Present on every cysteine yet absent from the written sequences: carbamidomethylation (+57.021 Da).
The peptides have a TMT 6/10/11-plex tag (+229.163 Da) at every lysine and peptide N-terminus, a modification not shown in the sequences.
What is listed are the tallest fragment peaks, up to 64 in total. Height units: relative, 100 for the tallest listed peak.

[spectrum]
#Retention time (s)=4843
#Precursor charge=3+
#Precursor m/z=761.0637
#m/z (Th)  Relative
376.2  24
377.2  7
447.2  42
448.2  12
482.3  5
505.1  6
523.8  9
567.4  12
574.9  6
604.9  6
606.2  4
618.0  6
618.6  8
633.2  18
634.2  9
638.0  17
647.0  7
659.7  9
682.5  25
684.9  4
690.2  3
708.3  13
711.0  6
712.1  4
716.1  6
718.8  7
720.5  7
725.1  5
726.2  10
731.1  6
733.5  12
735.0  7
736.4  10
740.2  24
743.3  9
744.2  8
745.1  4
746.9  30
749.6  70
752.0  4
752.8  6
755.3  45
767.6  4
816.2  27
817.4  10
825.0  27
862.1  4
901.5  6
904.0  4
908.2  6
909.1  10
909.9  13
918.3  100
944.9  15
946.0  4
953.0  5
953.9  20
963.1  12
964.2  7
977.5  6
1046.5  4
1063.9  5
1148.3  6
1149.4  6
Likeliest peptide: PDNFIFGQSGAGNNWAK
How sure: 99%
Other candidates: none found
Theoretical neutral mass: 2280.1693 Da
Error: -0.0 ppm
Bonds covered: 8 of 16
Protein match: Tubulin beta-3 chain (Tubb3, Q9ERD7)
Location: 87-103
Species: Mus musculus
Observed mass: 2280.169 Da
Ion assignments:
376.2: y1+
377.2: y1+ M+1
447.2: y2+
448.2: y2+ M+1
523.8: y8++
567.4: y9++
633.2: y3+
634.2: y3+ M+1
638.0: b10-H2O++
659.7: y11++
682.5: b11++
733.5: y12++
755.3: precursor-H2O+++
816.2: b5+
817.4: b5+ M+1
825.0: b14++
918.3: y6+
953.9: b16++
1046.5: y8+

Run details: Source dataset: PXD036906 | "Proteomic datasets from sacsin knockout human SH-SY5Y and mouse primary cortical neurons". Organism: Mus musculus. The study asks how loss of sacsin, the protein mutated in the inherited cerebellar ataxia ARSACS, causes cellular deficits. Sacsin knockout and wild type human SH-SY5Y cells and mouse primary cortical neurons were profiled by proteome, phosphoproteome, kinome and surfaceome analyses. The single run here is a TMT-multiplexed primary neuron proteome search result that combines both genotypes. Cleaved with trypsin. Fragmentation = CID. MS2 resolution: low (0.5 m/z tolerance).